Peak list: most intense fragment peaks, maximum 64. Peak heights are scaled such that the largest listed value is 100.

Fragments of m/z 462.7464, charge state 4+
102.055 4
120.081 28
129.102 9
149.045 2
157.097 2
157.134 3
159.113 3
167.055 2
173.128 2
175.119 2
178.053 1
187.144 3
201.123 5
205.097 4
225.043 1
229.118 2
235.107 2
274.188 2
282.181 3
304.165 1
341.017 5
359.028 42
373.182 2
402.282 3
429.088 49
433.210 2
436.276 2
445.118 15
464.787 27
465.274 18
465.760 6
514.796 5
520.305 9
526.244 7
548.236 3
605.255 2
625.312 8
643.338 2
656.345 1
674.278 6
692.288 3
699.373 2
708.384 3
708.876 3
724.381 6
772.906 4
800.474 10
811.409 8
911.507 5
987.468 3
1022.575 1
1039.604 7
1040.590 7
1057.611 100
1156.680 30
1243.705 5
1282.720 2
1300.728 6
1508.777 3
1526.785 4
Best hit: FGVEDGSVEGLRAEVRK
Reliability: 99%
Next best: none close
Formula: C79H130N24O27
Explained intensity: 55%
Cleavages seen: 10 of 16
Protein match: Trigger factor (tig, P0A851)
Residues: 256-272
Residues the ladder does not order: F1-G2, L11-E14, V15-K17
Peak assignments:
402.282 y3 +VRK
436.276 y7^2+
464.787 y8^2+ +G
1057.611 y9 +E
1156.680 y10 +V
1243.705 y11 +S
1300.728 y12 +G
708.384 y13^2+ +D
772.906 y14^2+ +E
205.097 b2 +FG
304.165 b3 +V
433.210 b4 +E
548.236 b5 +D
605.255 b6 +G
692.288 b7 +S
129.102 y1-18
1039.604 y9-18
1040.590 y9-17
520.305 y9-18^2+
1282.720 y12-18
699.373 y13-18^2+
1526.785 y14-18
674.278 b7-18
157.097 internal GV
201.123 internal VE-28
229.118 internal VE
102.055 imm(E)
120.081 imm(F)

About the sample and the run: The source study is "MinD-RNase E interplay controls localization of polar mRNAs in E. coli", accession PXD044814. In terms of species, the sample is from Escherichia coli. The digestion used trypsin. Run on Q Exactive Plus. Charge deconvolution was applied to those fragments whose charge was readable.